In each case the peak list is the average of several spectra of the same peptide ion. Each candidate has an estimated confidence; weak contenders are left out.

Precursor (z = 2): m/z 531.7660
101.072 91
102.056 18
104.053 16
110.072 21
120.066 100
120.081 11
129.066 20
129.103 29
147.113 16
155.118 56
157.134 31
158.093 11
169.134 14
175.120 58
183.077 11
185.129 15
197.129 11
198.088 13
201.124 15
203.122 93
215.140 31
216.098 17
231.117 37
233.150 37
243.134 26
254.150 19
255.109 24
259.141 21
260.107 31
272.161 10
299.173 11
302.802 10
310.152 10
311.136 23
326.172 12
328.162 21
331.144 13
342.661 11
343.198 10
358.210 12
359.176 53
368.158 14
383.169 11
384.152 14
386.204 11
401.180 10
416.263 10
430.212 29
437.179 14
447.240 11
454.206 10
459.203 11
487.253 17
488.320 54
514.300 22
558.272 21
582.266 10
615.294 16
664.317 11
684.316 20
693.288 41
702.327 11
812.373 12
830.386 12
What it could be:
* VMQAQGSQLT (99%)
Molecular formula: C43H75N13O16S | Theoretical neutral mass: 1061.5175 Da | Order taken from the database: V1-M2
What each peak is:
120.07 → y1
203.12 → a2
101.07 → imm. Q
359.18 → b3
231.12 → b2
233.15 → y2
215.14 → y2-H2O
430.21 → b4
328.16 → internal QAQ
558.27 → b5
684.32 → b7-H2O
102.06 → y1-H2O
487.25 → y5-H2O
615.29 → b6
104.05 → imm. M
331.14 → internal MQA
830.39 → b8
812.37 → b8-H2O
702.33 → b7
386.20 → internal GSQL
459.20 → internal MQAQ
343.20 → y3-H2O
401.18 → internal QGSQ

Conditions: Sample from Escherichia coli. Dissociation method: HCD.